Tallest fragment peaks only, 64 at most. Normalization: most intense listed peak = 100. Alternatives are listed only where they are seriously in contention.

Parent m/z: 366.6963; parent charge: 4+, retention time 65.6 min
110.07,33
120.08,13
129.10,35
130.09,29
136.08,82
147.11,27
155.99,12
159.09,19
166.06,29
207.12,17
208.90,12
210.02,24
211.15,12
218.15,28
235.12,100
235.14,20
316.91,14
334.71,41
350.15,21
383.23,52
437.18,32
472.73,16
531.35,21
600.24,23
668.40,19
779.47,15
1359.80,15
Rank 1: PHDSYVPHVTIAK
Match probability: 0.99
Runners-up: n/a
Molecular formula: C67H102N18O19
Error: -0.5 ppm
Explained intensity: 74%
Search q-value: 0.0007
Identified fragments: H immonium = 110.07, y1-H2O = 129.10, y1-NH3 = 130.09, Y immonium = 136.08, y1 = 147.11, a2 = 207.12, y2 = 218.15, b2 = 235.12, y6++ = 334.71, b3 = 350.15, y7++ = 383.23, b4 = 437.18, y5 = 531.35, b5 = 600.24, y6 = 668.40

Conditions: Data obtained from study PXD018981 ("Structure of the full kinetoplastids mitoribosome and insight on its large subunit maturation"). Organisms in this study: Leishmania tarentolae and Trypanosoma cruzi cruzi. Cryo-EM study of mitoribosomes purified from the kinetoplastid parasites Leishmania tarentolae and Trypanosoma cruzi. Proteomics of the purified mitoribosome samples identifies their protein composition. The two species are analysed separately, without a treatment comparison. The sample was digested using trypsin. Spectrometer: Q Exactive.